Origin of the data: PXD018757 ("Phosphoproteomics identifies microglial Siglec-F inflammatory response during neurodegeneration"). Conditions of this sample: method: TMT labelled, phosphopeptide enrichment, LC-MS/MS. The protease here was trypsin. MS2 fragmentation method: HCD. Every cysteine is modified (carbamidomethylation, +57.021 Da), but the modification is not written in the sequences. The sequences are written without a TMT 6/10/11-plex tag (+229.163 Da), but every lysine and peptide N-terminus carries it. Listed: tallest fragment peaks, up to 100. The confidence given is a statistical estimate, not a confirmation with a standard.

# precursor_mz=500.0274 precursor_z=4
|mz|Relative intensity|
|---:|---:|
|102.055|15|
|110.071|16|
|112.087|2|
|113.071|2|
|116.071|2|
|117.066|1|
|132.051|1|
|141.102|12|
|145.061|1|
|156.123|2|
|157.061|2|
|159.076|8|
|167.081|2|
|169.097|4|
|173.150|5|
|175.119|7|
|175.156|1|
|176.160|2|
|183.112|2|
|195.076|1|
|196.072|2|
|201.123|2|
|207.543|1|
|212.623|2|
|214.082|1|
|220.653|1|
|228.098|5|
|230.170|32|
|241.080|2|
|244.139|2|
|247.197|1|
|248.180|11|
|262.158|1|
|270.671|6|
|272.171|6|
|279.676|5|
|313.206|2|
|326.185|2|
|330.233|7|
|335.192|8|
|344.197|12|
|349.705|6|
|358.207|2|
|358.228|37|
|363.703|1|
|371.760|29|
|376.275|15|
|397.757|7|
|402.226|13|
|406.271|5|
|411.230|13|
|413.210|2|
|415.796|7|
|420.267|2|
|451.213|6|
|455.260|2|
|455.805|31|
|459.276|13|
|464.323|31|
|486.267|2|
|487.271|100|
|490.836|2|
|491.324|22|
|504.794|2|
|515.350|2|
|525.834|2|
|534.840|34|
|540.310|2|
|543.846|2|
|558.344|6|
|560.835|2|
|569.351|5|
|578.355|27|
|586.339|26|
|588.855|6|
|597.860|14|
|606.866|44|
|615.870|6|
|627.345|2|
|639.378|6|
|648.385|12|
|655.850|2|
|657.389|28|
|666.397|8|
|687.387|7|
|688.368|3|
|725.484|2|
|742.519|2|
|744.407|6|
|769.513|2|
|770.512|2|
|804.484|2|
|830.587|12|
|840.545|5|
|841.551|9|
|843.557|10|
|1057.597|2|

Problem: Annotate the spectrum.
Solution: 376.275 y1, 742.519 y4, 371.760 y4²⁺, 455.260 y5²⁺, 504.794 y6²⁺, 540.310 y7²⁺, 627.345 y9²⁺, 655.850 y10²⁺, 358.228 b1, 487.271 b2, 586.339 b3, 687.387 b4, 744.407 b5, 515.350 y2-NH3, 725.484 y4-NH3, 406.271 y5-H3PO4²⁺, 455.805 y6-H3PO4²⁺, 491.324 y7-H3PO4²⁺, 534.840 y8-H3PO4²⁺, 578.355 y9-H3PO4²⁺, 606.866 y10-H3PO4²⁺, 657.389 y11-H3PO4²⁺, 330.233 a1, 459.276 a2, 558.344 a3, 117.066 int. GS-CO, 145.061 int. GS, 159.076 int. TG, 183.112 int. VT-H2O, 201.123 int. VT, 102.055 immonium E, 112.087 immonium R-NH3, 230.170 cleaved tag

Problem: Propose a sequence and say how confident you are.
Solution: QEVTGSSAVS[+79.9663]PIRK (99%)

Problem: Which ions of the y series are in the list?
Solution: y1, y4, y5, y6, y7, y9 and y10.

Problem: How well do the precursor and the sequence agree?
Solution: Computed m/z 500.0263, giving +2.2 ppm error.

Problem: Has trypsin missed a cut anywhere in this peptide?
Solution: Missed cleavages: 1; C-terminal to R13.

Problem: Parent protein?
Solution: Connector enhancer of kinase suppressor of ras 2 (Cnksr2, Q80YA9), residues 747 to 760.